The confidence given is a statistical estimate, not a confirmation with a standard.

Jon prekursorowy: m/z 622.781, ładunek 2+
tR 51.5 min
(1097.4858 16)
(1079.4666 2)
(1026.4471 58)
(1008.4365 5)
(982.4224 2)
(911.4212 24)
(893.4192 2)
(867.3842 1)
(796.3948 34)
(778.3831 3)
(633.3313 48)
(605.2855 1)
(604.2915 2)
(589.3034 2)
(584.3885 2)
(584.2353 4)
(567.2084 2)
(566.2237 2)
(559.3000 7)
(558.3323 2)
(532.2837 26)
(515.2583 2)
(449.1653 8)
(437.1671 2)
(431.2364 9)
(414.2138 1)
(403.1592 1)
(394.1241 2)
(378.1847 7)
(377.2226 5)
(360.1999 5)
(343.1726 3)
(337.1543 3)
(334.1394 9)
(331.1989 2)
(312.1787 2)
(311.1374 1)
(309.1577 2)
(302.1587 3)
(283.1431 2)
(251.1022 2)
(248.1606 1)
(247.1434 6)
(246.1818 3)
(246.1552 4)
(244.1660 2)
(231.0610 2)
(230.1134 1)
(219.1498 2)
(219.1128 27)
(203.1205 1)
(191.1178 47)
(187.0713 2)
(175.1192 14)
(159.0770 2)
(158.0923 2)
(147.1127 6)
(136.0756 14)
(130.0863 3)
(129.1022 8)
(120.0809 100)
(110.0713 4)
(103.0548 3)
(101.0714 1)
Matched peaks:
| m/z | ion |
|---|---|
| 120.0809 | imm(F) |
| 1026.4471 | y9 |
| 633.3313 | y6 |
| 191.1178 | a2 |
| 796.3948 | y7 |
| 219.1128 | b2 |
| 532.2837 | y5 |
| 911.4212 | y8 |
| 1097.4858 | y10 |
| 136.0756 | imm(Y) |
| 175.1192 | y1 |
| 431.2364 | y4 |
| 334.1394 | b3 |
| 449.1653 | b4 |
| 1008.4365 | y9-H2O |
| 360.1999 | y3 |
| 246.1552 | y2 |
| 343.1726 | y3-NH3 |
| 778.3831 | y7-H2O |
| 158.0923 | y1-NH3 |
| 187.0713 | AD internal |
| 231.0610 | DD internal |
| 394.1241 | DDY internal |
| 515.2583 | y5-NH3 |
| 1079.4666 | y10-H2O |
| 159.0770 | AD-CO internal |
| 893.4192 | y8-H2O |
| 414.2138 | y4-NH3 |
Match: FADDYTTANAR [99%]
Modified residues: none; Chemical formula: C53H77N15O20; Calculated monoisotopic mass: 1243.5469 Da; From protein: Protein XRP2 (Rp2, Q9EPK2); Position in protein: 238-248; Order taken from the database: none

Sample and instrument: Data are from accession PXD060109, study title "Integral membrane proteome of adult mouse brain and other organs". Taxon: Mus musculus. Recorded for this sample: genotype: wild type; material: spleen; extract: integral membrane fraction (carbonate-extracted); time: adult. The protein sample was treated with trypsin for digestion.